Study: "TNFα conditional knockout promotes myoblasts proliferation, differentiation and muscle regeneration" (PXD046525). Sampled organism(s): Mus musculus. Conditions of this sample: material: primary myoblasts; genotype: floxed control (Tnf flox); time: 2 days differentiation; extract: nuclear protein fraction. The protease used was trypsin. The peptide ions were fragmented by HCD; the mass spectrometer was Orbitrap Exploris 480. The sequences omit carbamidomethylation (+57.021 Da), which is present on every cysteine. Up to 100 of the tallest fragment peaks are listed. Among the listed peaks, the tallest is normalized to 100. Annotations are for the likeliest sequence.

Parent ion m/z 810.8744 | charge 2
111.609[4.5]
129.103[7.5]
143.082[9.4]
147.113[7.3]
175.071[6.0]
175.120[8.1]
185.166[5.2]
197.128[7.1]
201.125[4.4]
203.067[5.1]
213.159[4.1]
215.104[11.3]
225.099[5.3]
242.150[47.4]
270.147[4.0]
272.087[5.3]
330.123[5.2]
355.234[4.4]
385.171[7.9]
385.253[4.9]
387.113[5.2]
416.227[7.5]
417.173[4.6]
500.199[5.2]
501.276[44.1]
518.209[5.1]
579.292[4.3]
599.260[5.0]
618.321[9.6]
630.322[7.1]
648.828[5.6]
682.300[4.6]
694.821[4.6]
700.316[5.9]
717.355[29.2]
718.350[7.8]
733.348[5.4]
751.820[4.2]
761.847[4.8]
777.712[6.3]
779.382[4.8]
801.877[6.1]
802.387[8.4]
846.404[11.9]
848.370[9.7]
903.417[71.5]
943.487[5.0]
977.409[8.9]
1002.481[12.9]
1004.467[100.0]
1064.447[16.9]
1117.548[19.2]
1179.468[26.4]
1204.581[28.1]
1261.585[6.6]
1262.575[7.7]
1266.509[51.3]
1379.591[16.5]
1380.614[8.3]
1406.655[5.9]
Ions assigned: 129.103 y1-H2O | 143.082 b2 | 147.113 y1 | 201.125 y2-NH3 | 242.150 b3 | 355.234 b4 | 618.321 y7 | 733.348 y8 | 848.370 y9 | 977.409 y10 | 1064.447 y11 | 1179.468 y12 | 1266.509 y13 | 1379.591 y14
Match: AAVLSDSEDDAGNASAK
Confidence: 0.99
Modified residues: none
Formula: C64H105N19O30
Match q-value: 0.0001
Source protein: Protein IWS1 homolog (Iws1, Q8C1D8)
Residues: 339-355
Stretches of unproven order: A11-A16